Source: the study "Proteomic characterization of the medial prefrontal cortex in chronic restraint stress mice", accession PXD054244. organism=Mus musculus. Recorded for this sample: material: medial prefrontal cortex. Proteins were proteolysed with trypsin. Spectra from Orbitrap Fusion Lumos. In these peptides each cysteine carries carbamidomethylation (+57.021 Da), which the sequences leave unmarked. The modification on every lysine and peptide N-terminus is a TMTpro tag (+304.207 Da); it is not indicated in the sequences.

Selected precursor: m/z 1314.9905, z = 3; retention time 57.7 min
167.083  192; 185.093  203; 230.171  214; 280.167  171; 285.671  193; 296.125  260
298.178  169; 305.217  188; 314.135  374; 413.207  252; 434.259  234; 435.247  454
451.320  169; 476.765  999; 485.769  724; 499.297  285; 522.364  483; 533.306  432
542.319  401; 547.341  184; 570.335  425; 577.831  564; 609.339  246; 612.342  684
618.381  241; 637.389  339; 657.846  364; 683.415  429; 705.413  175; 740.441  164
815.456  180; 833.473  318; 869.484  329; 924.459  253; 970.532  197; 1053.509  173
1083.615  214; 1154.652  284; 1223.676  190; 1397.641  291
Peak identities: 609.339 -> y5; 924.459 -> y7 +WE; 1053.509 -> y8 +E; 1397.641 -> y11 +SQE; 499.297 -> b2 +GH; 570.335 -> b3 +A; 285.671 -> b3^2+; 683.415 -> b4 +L; 740.441 -> b5 +G; 869.484 -> b6 +E; 435.247 -> b6^2+; 970.532 -> b7 +T; 485.769 -> b7^2+; 1083.615 -> b8 +L; 1154.652 -> b9 +A; 577.831 -> b9^2+; 657.846 -> b10^2+ +C; 476.765 -> b7-H2O^2+; 533.306 -> b8-H2O^2+; 167.083 -> int. PS-H2O; 185.093 -> int. PS; 280.167 -> int. LPS-H2O; 296.125 -> int. PSE-H2O; 298.178 -> int. LPS; 314.135 -> int. PSE; 413.207 -> int. PSEV; 305.217 -> cleaved tag
Putative IDs:
1. GHALGETLACLPSEVQPAPSLLSQEEWESLFSR, probability 90%
Modifications: only the fixed ones
Elemental formula: C168[13C]7H273N43[15N]2O56S
Calculated mass: 3941.9794 Da
Mass error: -7.5 ppm
Bond coverage: 13 of 32
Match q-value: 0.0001
Protein match: Fatty acid synthase (Fasn, P19096)
Precursor neutral mass: 3941.950 Da
Order not fixed by the main ion series: G1-H2, L11-L22, S23-E25, W27-E28, S29-R33